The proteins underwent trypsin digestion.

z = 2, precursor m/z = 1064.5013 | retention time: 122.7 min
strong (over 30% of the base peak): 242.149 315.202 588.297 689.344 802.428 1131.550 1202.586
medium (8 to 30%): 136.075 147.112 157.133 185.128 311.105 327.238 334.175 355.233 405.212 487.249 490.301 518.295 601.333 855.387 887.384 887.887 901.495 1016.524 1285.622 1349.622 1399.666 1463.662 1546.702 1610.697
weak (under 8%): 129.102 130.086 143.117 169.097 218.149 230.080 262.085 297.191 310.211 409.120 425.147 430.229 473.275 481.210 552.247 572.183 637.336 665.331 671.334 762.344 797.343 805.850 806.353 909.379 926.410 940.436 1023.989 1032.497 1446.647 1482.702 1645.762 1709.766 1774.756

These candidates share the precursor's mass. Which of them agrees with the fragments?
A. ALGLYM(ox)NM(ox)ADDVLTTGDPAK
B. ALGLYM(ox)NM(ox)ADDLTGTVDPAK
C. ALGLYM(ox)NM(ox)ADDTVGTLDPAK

Candidate A.

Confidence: high
Annotated peaks: 315.202 -> y3 | 689.344 -> y7 | 242.149 -> b3 | 1202.586 -> y12 | 802.428 -> y8 | 588.297 -> y6 | 1131.550 -> y11 | 327.238 -> a4 | 487.249 -> y5 | 1463.662 -> y14 | 355.233 -> b4 | 901.495 -> y9 | 1016.524 -> y10 | 1546.702 -> y15-CH4SO | 136.075 -> imm Y | 185.128 -> b2 | 1399.666 -> y14-CH4SO | 1349.622 -> y13 | 147.112 -> y1 | 334.175 -> GLY internal | 311.105 -> YM(ox) internal | 157.133 -> a2 | 1610.697 -> y15 | 887.887 -> y16(2+) 13C | 855.387 -> y16-CH4SO(2+) | 490.301 -> a5 | 1285.622 -> y13-CH4SO | 601.333 -> b6-CH4SO | 887.384 -> y16(2+) | 518.295 -> b5 | 665.331 -> b6 | 1709.766 -> y16-CH4SO | 806.353 -> y15(2+) 13C | 425.147 -> YM(ox)N internal | 262.085 -> M(ox)N internal | 1032.497 -> prec-CH4SO(2+) | 430.229 -> y4 | 218.149 -> y2 | 762.344 -> b7-NH3 | 805.850 -> y15(2+) | 297.191 -> y3-H2O | 481.210 -> GLYM(ox) internal | 130.086 -> y1-NH3 | 409.120 -> M(ox)NM(ox) internal | 169.097 -> PA internal | 637.336 -> a6 | 797.343 -> y15-NH3(2+) | 909.379 -> b8-NH3 | 926.410 -> b8 | 1446.647 -> y14-NH3 | 129.102 -> y1-H2O | 572.183 -> YM(ox)NM(ox) internal | 671.334 -> y7-H2O